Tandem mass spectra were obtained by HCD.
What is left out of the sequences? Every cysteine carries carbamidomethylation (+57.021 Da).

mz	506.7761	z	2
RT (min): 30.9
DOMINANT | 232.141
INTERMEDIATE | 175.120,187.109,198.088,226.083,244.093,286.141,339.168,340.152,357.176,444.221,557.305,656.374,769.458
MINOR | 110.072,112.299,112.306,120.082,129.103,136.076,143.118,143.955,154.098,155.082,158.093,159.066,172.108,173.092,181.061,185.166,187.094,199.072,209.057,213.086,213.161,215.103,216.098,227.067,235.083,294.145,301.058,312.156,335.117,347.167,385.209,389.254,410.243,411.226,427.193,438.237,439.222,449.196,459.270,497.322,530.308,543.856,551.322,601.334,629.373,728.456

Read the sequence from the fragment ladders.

The precursor m/z of 506.7761 at charge 2+ translates to a neutral mass of 1011.538 Da.

y series, read from the C-terminus, starting from water plus a proton (19.018):
y1 175.120: +156.102 = R
y2 232.141: +57.021 = G
y3 347.167: +115.026 = D
y4 444.221: +97.054 = P
y5 557.305: +113.084 = L/I
y6 656.374: +99.069 = V
y7 769.458: +113.084 = L/I
Spacing between the final y ion and MH+: 243.09 = possibly D + Q, or E + N, or G + W (order not shown)

We read the b series from the N-terminus, starting from a proton (1.007):
b2 244.093: +243.086 = possibly D + Q, or E + N, or G + W (order not shown)
b3 357.176: +113.083 = L/I

The steps fix [243.086]LVLPDGR, where a mass stands for residues that they leave open. Leu and Ile weigh the same, so both are written L.

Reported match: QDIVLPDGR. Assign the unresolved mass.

The gap of 243.086 is QD, calculated 243.086.
Whole peptide: calculated 1011.535 Da, measured 1011.538.

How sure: 99%
Ions assigned: y1-NH3 158.09; y1 175.12; IV-CO internal 185.17; PD internal 213.09; IV internal 213.16; a2 216.10; b2-H2O 226.08; b2-NH3 227.07; y2 232.14; b2 244.09; b3-H2O 339.17; b3-NH3 340.15; y3 347.17; b3 357.18; y4-NH3 427.19; b4-H2O 438.24; b4-NH3 439.22; y4 444.22; b5-H2O 551.32; y5 557.31; y6 656.37; y7 769.46